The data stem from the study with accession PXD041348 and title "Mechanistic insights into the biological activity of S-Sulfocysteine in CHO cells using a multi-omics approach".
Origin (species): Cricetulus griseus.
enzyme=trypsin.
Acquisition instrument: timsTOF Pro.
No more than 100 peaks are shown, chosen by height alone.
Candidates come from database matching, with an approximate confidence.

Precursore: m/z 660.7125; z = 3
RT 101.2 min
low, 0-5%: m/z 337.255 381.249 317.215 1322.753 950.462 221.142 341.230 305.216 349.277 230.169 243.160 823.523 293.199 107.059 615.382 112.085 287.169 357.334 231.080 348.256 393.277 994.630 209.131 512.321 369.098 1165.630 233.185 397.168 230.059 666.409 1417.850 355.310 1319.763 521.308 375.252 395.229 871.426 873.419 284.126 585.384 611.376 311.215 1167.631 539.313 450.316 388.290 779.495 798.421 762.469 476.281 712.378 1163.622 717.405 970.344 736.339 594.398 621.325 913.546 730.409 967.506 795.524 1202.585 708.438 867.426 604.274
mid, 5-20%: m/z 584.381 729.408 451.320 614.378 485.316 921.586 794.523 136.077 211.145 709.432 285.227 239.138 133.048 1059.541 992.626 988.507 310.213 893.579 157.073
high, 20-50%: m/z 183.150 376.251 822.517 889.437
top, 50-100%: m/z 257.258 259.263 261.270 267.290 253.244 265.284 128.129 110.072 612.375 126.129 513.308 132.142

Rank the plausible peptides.
* (tmtpro)-AHVPLVAVC(cam)DYK(tmtpro) (almost certain, 99%)

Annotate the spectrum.
m/z 110.07: immonium H
m/z 126.13: reporter
m/z 128.13: reporter
m/z 132.14: reporter
m/z 136.08: immonium Y
m/z 305.22: whole tag
m/z 310.21: int. VPL
m/z 311.22: int. VPL 13C
m/z 348.26: a1
m/z 376.25: b1
m/z 381.25: int. PLVA
m/z 451.32: y1
m/z 485.32: a2
m/z 513.31: b2
m/z 584.38: a3
m/z 585.38: a3 13C
m/z 612.38: b3
m/z 614.38: y2
m/z 615.38: y2 13C
m/z 709.43: b4
m/z 712.38: y3-NH3
m/z 729.41: y3
m/z 730.41: y3 13C
m/z 794.52: a5
m/z 795.52: a5 13C
m/z 822.52: b5
m/z 823.52: b5 13C
m/z 871.43: y4-H2O
m/z 889.44: y4
m/z 921.59: b6
m/z 988.51: y5
m/z 992.63: b7
m/z 1059.54: y6

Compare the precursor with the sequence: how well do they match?
Compared with the calculated m/z (660.7126), the error amounts to -0.1 ppm.